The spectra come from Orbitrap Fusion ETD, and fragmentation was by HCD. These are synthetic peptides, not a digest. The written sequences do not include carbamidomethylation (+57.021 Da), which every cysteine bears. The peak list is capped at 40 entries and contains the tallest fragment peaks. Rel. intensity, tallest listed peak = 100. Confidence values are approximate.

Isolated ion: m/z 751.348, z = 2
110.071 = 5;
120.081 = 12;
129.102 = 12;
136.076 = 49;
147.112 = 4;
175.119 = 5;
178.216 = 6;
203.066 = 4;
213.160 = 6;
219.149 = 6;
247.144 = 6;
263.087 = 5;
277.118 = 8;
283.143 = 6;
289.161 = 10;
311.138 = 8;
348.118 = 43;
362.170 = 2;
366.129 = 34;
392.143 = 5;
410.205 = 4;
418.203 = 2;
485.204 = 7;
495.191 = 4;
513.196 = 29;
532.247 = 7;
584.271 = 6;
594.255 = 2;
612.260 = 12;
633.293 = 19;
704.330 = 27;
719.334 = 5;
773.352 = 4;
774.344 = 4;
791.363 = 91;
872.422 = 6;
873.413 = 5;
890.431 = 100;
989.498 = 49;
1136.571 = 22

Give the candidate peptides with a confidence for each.
DSYFVVSATNENR (0.99)

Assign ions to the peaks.
  120.081 F immonium
  136.076 Y immonium
  175.119 y1
  203.066 b2
  219.149 int FV-CO
  247.144 int FV
  283.143 int YF-CO
  289.161 y2
  311.138 int YF
  348.118 b3-H2O
  366.129 b3
  410.205 int YFV
  418.203 y3
  485.204 a4
  495.191 b4-H2O
  513.196 b4
  532.247 y4
  584.271 a5
  594.255 b5-H2O
  612.260 b5
  633.293 y5
  704.330 y6
  773.352 y7-H2O
  791.363 y7
  872.422 y8-H2O
  873.413 y8-NH3
  890.431 y8
  989.498 y9
  1136.571 y10

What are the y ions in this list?
y1, y2, y3, y4, y5, y6, y7, y8, y9 and y10.

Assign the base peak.
The peak at m/z 890.431 belongs to y8, i.e. the last 8 residues (VSATNENR), charge 1+.

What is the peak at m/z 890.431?
The peak at m/z 890.431 is y8: the last 8 residues (VSATNENR), charge 1+.